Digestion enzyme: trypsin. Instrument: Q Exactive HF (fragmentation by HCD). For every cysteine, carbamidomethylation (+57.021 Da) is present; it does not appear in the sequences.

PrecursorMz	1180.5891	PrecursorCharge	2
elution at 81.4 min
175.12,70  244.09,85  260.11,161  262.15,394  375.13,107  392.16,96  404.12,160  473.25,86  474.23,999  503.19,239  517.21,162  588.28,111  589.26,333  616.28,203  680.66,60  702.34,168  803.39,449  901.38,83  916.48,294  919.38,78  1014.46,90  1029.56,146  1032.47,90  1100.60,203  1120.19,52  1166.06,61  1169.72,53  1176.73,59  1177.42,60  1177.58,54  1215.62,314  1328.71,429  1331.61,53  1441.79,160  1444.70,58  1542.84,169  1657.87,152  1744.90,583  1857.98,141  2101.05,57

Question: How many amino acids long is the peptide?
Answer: Length: 21 residues.

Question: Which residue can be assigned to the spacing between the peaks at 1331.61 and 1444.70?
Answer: A residue mass of 113.08, that of leucine or isoleucine (L/I), matches the observed gap of 113.09.

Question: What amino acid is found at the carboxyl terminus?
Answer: Arginine, i.e. R.

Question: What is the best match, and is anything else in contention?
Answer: VCDQISDTILDALLTLDPN(deam)SR, probability 0.99

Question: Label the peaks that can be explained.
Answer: y1 (175.12) | internal DQ (244.09) | b2 (260.11) | y2 (262.15) | b3 (375.13) | internal CDQ (404.12) | y4 (474.23) | b4 (503.19) | internal CDQI (517.21) | a5 (588.28) | y5 (589.26) | b5 (616.28) | y6 (702.34) | y7 (803.39) | b8-18 (901.38) | y8 (916.48) | b8 (919.38) | b9-18 (1014.46) | y9 (1029.56) | b9 (1032.47) | y10 (1100.60) | y11 (1215.62) | y12 (1328.71) | b12 (1331.61) | y13 (1441.79) | b13 (1444.70) | y14 (1542.84) | y15 (1657.87) | y16 (1744.90) | y17 (1857.98) | y19 (2101.05)

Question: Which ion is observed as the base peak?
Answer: m/z: 474.23 | Ion: y4 | Description: the last 4 residues (PNSR), charge 1+

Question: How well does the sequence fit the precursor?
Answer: Using the theoretical m/z of 1180.5861, one obtains an error of +2.5 ppm.